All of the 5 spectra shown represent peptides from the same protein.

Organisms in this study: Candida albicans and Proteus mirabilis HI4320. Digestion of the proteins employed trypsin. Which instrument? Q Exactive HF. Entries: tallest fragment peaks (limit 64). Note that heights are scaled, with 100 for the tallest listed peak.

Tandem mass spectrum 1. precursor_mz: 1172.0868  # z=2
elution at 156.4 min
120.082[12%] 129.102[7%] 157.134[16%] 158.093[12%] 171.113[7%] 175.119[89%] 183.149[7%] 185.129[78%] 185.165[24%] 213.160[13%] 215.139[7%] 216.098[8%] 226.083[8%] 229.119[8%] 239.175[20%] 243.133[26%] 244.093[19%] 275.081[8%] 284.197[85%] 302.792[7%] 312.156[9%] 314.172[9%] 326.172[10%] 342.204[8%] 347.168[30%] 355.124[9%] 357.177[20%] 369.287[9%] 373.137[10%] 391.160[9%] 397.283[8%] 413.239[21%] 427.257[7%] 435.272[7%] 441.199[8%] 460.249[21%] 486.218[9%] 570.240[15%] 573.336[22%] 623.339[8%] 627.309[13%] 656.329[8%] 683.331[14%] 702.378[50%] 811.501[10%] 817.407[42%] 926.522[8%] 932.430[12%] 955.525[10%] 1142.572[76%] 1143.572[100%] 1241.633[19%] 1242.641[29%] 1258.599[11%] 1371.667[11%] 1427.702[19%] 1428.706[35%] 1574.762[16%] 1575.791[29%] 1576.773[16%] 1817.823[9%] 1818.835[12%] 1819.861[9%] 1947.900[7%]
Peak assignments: y1 +R at 175.119, y3 +GD at 347.168, y4 +I at 460.249, y5 +I at 573.336, y6 +E at 702.378, y7 +D at 817.407, y8 +D at 932.430, y10 +PI at 1142.572, y11 +V at 1241.633, y13 +GE at 1427.702, y14 +F at 1574.762, b2 +IA at 185.129, b3 +V at 284.197, b4 +I at 397.283, y1-NH3 at 158.093, b6-NH3 at 623.339, a2 at 157.134, a4 at 369.287, internal AV at 171.113, internal VI-CO at 185.165, internal VI at 213.160, internal IE-CO at 215.139, internal EN-CO at 216.098, internal EN-H2O at 226.083, internal EV at 229.119, internal IE at 243.133, internal EN at 244.093, internal EVP at 326.172, internal VIE at 342.204, internal ENE-H2O at 355.124, internal IEN at 357.177, internal ENE at 373.137, internal NEF at 391.160, internal AVIE at 413.239, internal PIDD at 441.199, internal IENE at 486.218, internal PIDDE at 570.240, immonium F at 120.082, y10 iso1 at 1143.572, y11 iso1 at 1242.641
Candidate peptides:
  IAVIENEFGEVPIDDEIIGDR - 0.99

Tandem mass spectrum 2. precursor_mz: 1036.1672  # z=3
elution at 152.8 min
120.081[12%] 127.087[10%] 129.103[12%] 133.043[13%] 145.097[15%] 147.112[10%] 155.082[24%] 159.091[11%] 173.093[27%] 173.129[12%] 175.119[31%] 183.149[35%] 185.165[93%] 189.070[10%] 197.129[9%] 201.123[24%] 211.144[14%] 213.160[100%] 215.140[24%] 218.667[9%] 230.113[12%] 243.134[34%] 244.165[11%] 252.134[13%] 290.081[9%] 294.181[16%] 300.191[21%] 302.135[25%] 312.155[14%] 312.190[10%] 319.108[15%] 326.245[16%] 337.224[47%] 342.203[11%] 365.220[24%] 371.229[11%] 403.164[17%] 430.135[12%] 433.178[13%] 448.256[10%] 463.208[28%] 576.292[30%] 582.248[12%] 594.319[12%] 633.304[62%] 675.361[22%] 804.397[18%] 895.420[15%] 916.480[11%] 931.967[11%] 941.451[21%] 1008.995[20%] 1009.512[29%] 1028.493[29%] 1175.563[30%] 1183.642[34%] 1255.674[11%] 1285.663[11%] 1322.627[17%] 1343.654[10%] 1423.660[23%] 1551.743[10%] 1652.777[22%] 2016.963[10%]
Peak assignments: y1 +R at 175.119, y3 +C(cam)Q at 463.208, y4 +I at 576.292, y5 +V at 675.361, y6 +E at 804.397, y7 +H at 941.451, y8 +S at 1028.493, y9 +F at 1175.563, y10 +F at 1322.627, y11 +T at 1423.660, y12 +Q at 1551.743, y13 +T at 1652.777, y15++ +PI at 931.967, y17 +PG at 2016.963, y17++ at 1008.995, b2 +LV at 213.160, b3 +I at 326.245, a2 at 185.165, internal PG-CO at 127.087, internal PG at 155.082, internal PI-CO at 183.149, internal GM at 189.070, internal IT-H2O at 197.129, internal PI at 211.144, internal IT at 215.140, internal TQ at 230.113, internal IE at 243.134, internal PGP at 252.134, internal EC(cam) at 290.081, internal PIT-H2O at 294.181, internal PIT at 312.190, internal C(cam)TG at 319.108, internal VIE at 342.203, internal PGPI at 365.220, internal IEC(cam) at 403.164, immonium F at 120.081, immonium C(cam) at 133.043
Candidate peptides:
  LVIEC(cam)TGMADPGPITQTFFSHEVIC(cam)QR - 0.99

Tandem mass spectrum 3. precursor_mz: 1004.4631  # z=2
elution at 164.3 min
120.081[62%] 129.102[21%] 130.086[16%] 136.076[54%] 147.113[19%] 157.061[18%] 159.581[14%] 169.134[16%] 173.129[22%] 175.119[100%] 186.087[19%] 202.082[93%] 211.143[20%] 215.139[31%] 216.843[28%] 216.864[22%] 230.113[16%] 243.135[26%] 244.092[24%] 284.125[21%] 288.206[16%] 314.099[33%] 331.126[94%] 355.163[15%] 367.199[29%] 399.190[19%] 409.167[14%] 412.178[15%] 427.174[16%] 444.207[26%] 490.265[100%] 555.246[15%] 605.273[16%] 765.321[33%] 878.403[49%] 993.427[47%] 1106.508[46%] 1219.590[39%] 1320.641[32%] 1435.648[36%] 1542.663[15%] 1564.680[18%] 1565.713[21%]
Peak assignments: y1 +R at 175.119, y4 +SLD at 490.265, y6 +C(cam)D at 765.321, y7 +L at 878.403, y8 +D at 993.427, y9 +L at 1106.508, y10 +L at 1219.590, y11 +T at 1320.641, y12 +D at 1435.648, b2 +SN at 202.082, b3 +E at 331.126, b4 +L at 444.207, b3-NH3 at 314.099, b5-H2O at 555.246, internal TL at 215.139, internal EL at 243.135, internal NE at 244.092
Candidate peptides:
  SNELEDTLLDLC(cam)DSLDR - 0.99

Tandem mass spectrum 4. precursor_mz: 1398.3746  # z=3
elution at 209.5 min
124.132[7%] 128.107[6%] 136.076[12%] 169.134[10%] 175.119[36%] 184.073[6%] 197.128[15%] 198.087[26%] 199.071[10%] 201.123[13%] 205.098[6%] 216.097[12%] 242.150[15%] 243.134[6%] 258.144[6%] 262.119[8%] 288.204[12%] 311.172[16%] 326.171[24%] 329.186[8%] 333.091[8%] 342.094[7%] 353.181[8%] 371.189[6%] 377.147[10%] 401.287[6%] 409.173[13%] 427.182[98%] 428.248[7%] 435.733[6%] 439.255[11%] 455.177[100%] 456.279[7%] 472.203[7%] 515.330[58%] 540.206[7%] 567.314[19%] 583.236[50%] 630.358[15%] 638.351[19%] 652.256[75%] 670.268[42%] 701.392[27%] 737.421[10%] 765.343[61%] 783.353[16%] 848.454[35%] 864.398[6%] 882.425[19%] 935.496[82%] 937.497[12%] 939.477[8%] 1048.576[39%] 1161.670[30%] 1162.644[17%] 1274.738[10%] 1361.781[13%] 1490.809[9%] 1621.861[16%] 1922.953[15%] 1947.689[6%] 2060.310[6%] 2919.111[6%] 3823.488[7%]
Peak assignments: y1 +R at 175.119, y2 +L at 288.204, y3 +L at 401.287, y4 +N at 515.330, y5 +D at 630.358, y6 +A at 701.392, y8 +SF at 935.496, y9 +L at 1048.576, y10 +L at 1161.670, y11 +L at 1274.738, y12 +S at 1361.781, y13 +E at 1490.809, y14 +M at 1621.861, b3 +(pyro)-QDD at 342.094, b4 +I at 455.177, b5 +Q at 583.236, b6 +S at 670.268, b7 +I at 783.353, b8 +V at 882.425, b6-H2O at 652.256, b7-H2O at 765.343, a2 at 199.071, a4 at 427.182, internal PV-CO at 169.134, internal PV at 197.128, internal QS-H2O at 198.087, internal SI at 201.123, internal QS at 216.097, internal IQ at 242.150, internal EL at 243.134, internal AVS at 258.144, internal NF at 262.119, internal PVE at 326.171, internal NFD at 377.147, internal QSIV at 428.248, internal PVEL at 439.255, internal DDIQ at 472.203, internal NFDY at 540.206, internal PVELQ at 567.314, internal PVELQA at 638.351, immonium Y at 136.076
Candidate peptides:
  (pyro)-QDDIQSIVLNFDYPVELQAVSDVMESLLLSFADNLLR - 0.99

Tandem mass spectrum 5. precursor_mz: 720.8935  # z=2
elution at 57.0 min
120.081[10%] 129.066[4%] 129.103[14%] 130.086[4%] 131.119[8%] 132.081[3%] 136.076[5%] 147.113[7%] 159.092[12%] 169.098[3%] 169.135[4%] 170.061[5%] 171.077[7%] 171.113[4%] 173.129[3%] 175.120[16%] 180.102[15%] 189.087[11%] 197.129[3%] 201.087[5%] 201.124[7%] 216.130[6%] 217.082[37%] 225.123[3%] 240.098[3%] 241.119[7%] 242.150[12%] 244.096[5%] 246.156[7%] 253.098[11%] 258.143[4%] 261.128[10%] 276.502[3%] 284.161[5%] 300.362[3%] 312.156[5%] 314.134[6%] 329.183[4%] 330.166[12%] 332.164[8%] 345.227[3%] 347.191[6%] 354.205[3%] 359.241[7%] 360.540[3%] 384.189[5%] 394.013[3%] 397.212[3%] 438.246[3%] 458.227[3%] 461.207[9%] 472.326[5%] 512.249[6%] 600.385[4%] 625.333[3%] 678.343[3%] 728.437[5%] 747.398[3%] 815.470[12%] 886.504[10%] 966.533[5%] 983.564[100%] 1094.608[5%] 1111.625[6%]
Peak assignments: y1 +R at 175.120, y2 +A at 246.156, y3 +L at 359.241, y4 +L at 472.326, y5 +Q at 600.385, y6 +Q at 728.437, y7 +S at 815.470, y8 +A at 886.504, y9 +P at 983.564, y10 +Q at 1111.625, b2 +TD at 217.082, b3 +I at 330.166, b4 +Q at 458.227, y9-NH3 at 966.533, y10-NH3 at 1094.608, b3-H2O at 312.156, a2 at 189.087, internal PA at 169.098, internal IQ at 242.150, internal QPAS at 384.189, internal PASQQ at 512.249, internal PASQQL at 625.333
Candidate peptides:
  TDIQPASQQLLAR - 0.99

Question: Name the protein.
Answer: ATP-binding protein (PMI0144, B4EU82, Proteus mirabilis).

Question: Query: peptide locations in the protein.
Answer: IAVIENEFGEVPIDDEIIGDR (33-53), SNELEDTLLDLCDSLDR (70-86), LVIECTGMADPGPITQTFFSHEVICQR (94-120), TDIQPASQQLLAR (160-172), QDDIQSIVLNFDYPVELQAVSDVMESLLLSFADNLLR (221-257).

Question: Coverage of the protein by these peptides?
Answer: Coverage 35% (115/325 residues).